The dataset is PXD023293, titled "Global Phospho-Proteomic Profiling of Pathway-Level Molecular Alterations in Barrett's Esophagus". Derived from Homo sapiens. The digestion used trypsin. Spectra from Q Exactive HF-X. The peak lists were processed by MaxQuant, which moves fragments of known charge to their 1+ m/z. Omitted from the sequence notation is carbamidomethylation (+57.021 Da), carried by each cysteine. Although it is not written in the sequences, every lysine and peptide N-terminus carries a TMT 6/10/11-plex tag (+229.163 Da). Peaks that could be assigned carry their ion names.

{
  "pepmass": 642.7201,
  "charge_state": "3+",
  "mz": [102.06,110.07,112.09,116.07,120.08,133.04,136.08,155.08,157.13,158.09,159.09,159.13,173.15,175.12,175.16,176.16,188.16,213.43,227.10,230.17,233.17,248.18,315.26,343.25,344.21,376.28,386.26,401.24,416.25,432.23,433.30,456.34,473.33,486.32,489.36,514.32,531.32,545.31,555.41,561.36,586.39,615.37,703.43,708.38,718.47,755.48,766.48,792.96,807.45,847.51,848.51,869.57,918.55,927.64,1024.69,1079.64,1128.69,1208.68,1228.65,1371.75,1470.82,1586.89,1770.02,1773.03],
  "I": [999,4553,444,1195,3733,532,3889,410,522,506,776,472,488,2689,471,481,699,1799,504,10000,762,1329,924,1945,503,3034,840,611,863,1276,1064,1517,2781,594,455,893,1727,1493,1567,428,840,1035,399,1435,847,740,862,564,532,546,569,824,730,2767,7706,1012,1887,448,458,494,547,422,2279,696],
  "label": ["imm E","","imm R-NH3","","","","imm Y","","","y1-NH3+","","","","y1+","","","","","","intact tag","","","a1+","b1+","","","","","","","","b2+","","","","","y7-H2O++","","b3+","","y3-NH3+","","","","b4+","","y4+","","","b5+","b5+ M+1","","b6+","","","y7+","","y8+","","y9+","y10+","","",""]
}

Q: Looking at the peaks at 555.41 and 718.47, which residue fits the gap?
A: The gap amounts to 163.06; the matching residue is tyrosine (Y) at residue mass 163.06.

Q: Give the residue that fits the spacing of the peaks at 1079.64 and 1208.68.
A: With a residue mass of 129.04, glutamate (E) matches the gap of 129.04.

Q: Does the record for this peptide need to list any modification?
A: No modifications to list.

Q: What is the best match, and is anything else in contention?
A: LLVYEALEYAKR
P(correct): 0.99

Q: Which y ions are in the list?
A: y1, y4, y7, y8, y9 and y10.

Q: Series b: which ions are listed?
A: b1, b2, b3, b4, b5 and b6.

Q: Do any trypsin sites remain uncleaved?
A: The chain stayed uncut after K11, which makes 1.

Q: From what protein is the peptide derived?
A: Regulator of microtubule dynamics protein 1 (RMDN1, Q96DB5), residues 141 to 152.